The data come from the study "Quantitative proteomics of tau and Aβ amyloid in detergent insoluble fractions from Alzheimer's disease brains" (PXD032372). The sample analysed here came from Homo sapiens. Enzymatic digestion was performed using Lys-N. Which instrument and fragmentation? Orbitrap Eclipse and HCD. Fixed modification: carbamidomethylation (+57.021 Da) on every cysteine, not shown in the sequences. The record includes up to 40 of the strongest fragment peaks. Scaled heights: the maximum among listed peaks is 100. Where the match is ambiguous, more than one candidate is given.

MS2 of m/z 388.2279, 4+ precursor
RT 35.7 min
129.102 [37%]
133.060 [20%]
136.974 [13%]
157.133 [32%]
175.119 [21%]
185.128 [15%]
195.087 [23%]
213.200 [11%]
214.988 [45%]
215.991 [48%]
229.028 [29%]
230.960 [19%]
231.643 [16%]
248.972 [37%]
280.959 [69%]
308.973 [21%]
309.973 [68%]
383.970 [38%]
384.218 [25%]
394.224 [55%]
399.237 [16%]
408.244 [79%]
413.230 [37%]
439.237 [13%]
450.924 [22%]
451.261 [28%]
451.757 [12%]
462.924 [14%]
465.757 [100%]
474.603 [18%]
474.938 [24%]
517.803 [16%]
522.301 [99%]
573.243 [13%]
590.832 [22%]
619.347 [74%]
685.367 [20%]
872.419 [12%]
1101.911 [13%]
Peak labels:
| m/z | ion |
|---|---|
| 157.133 | internal AL-28 |
| 175.119 | y1 |
| 185.128 | internal AL |
| 195.087 | internal GH |
| 383.970 | precursor-17^4+ |
| 384.218 | precursor-17^4+ 13C |
| 394.224 | y10^3+ |
| 399.237 | y7-18^2+ |
| 408.244 | y7^2+ |
| 413.230 | y11^3+ |
| 450.924 | y12^3+ |
| 451.261 | y12^3+ 13C |
| 465.757 | y8^2+ |
| 474.603 | y13^3+ |
| 474.938 | y13^3+ 13C |
| 522.301 | y9^2+ |
| 590.832 | y10^2+ |
| 619.347 | y11^2+ |
| 685.367 | y6-17 |
Peptide matches:
* KALGHLDLSGNRLR (prob. 99%)
Modified residues: none
Chemical formula: C66H116N24O19
Precursor error: -1.5 ppm
Matched intensity: 59%
Species: Homo sapiens
Observed mass: 1548.882 Da
Residues the ladder does not order: L8-L13